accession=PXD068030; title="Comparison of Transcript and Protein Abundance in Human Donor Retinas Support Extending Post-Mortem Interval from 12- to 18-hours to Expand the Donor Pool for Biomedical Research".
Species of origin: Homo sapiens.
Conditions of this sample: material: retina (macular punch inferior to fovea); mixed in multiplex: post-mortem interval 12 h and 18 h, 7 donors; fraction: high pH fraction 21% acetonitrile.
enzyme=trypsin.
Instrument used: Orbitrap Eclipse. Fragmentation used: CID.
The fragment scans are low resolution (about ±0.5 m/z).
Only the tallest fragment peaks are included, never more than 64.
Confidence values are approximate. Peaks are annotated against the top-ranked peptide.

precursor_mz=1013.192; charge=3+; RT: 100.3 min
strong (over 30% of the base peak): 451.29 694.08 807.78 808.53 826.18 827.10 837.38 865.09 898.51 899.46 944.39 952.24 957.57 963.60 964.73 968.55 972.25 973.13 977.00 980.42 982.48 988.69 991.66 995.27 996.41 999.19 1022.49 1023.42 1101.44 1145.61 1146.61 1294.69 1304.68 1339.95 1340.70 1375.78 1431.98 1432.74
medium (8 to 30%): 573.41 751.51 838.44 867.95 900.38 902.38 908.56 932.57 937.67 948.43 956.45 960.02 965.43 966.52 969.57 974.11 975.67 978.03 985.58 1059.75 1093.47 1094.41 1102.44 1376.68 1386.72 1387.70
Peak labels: {"b8++": 573.41, "b12++": 808.53, "y15++": 826.18, "y7": 837.38, "b13++": 865.09, "y8-NH3": 948.43, "y8": 965.43, "b15++": 973.13, "y9": 1022.49, "y10": 1093.47, "b18++": 1101.44, "b8": 1145.61, "b8 13C": 1146.61, "b21++": 1304.68, "b22++": 1339.95, "b23++": 1375.78}
Rank 1: (+304.21)-VVLDGEEVQ(+0.98)IDILDTAGQEDYAAIR
ID confidence: medium, 65%
Could also be: (+304.21)-VVLDGEEVQIDILDTAGQ(+0.98)EDYAAIR [very low, 10%]
The fragments leave the site open.